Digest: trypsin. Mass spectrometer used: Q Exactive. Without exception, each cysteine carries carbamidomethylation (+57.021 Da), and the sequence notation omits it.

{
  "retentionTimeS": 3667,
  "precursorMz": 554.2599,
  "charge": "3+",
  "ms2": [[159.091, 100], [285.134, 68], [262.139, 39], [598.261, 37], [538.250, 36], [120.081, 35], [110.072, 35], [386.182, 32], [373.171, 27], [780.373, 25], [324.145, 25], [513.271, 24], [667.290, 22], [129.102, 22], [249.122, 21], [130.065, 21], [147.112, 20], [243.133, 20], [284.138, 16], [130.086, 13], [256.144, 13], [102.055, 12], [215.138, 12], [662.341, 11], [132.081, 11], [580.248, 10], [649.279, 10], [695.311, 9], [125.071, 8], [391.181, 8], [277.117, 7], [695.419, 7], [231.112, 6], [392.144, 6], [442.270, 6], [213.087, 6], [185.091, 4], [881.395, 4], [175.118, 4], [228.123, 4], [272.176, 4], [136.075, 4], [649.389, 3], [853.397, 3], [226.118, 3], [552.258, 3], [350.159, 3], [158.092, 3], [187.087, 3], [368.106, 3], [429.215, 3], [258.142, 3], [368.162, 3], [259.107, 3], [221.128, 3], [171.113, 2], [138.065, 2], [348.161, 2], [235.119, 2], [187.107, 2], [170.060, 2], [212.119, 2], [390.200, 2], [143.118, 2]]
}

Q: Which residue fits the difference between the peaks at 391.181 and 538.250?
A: The gap is 147.069, which matches phenylalanine (F), residue mass 147.068.

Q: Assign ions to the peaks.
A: 147.112 [y1] | 262.139 [y2] | 391.181 [y3] | 538.250 [y4] | 667.290 [y5] | 780.373 [y6] | 285.134 [b2] | 386.182 [b3] | 598.261 [b5] | 695.311 [b6] | 348.161 [b6++] | 881.395 [b7] | 129.102 [y1-H2O] | 130.086 [y1-NH3] | 373.171 [y3-H2O] | 187.087 [y3-H2O++] | 649.279 [y5-H2O] | 580.248 [b5-H2O] | 853.397 [a7] | 185.091 [internal PD-CO] | 213.087 [internal PD] | 215.138 [internal LE-CO] | 221.128 [internal FT-CO] | 231.112 [internal FT-H2O] | 243.133 [internal LE] | 249.122 [internal FT] | 256.144 [internal PW-CO] | 259.107 [internal EF-H2O] | 277.117 [internal EF] | 284.138 [internal PW] | 390.200 [internal LEF] | 392.144 [internal FED] | 429.215 [internal WLE] | 102.055 [imm E] | 110.072 [imm H] | 120.081 [imm F] | 159.091 [imm W]

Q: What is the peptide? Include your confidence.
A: HFTPDPWLEFEDK
Conf.: 99%

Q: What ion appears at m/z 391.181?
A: Peak m/z 391.181 -> y3: the last 3 residues (EDK), charge 1+.